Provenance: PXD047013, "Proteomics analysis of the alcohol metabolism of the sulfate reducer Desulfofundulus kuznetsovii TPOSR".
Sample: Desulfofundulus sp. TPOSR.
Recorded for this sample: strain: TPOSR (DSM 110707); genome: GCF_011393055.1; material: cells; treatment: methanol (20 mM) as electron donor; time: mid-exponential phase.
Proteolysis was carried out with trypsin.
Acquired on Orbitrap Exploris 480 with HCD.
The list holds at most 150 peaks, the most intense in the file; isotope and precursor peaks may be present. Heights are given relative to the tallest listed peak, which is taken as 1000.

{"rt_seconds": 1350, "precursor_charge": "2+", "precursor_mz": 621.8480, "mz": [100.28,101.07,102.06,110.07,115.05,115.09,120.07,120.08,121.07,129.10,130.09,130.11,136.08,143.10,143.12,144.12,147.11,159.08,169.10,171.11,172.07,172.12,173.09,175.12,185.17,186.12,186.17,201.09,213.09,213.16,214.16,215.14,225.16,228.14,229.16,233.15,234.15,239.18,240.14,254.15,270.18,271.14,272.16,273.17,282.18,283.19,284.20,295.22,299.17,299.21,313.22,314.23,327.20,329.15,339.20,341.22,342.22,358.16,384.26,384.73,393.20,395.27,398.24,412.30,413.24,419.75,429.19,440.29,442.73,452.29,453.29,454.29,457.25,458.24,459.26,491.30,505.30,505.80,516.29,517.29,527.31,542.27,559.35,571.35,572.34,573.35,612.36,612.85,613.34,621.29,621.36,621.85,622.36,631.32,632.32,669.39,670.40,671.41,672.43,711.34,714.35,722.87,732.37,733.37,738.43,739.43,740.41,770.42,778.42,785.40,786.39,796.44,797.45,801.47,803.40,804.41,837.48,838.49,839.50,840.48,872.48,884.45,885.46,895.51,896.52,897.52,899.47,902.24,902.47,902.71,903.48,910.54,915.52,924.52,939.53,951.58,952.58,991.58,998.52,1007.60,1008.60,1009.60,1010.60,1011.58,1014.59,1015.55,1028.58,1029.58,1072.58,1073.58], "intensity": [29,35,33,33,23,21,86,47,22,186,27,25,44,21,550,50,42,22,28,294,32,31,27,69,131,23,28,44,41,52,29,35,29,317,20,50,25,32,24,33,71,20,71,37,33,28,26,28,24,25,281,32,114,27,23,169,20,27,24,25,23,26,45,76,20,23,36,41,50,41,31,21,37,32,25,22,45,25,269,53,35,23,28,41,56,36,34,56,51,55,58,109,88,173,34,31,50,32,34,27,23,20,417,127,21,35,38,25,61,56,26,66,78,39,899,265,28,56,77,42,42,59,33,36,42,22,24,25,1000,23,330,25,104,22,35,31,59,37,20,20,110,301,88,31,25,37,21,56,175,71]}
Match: GIGIVATN(deam)GGNIR - 99%
Modified residues: deamidation on N8
Monoisotopic mass: 1241.6728 Da
Bond coverage: 8 of 12
Observed mass: 1241.681 Da
Ion assignments: 115.05 = internal GG, 143.12 = a(2), 144.12 = a(2) isotope, 171.11 = b(2), 172.07 = internal GN, 172.12 = b(2) isotope, 173.09 = internal AT, 175.12 = y(1), 185.17 = internal IV-CO, 186.17 = internal IV-CO isotope, 213.16 = internal IV, 228.14 = b(3), 254.15 = internal VAT-H2O, 270.18 = internal GIV, 272.16 = internal VAT, 284.20 = internal IGI, 313.22 = a(4), 314.23 = a(4) isotope, 341.22 = b(4), 342.22 = b(4) isotope, 393.20 = y(8)-H2O(2+), 440.29 = b(5), 442.73 = y(9)-H2O(2+), 516.29 = y(5), 517.29 = y(5) isotope, 612.85 = precursor-H2O(2+), 613.34 = precursor-NH3(2+), 631.32 = y(6), 632.32 = y(6) isotope, 714.35 = y(7)-H2O, 732.37 = y(7), 733.37 = y(7) isotope, 785.40 = y(8)-H2O, 803.40 = y(8), 804.41 = y(8) isotope, 884.45 = y(9)-H2O, 885.46 = y(9)-H2O isotope, 902.47 = y(9), 903.48 = y(9) isotope, 1015.55 = y(10), 1072.58 = y(11), 1073.58 = y(11) isotope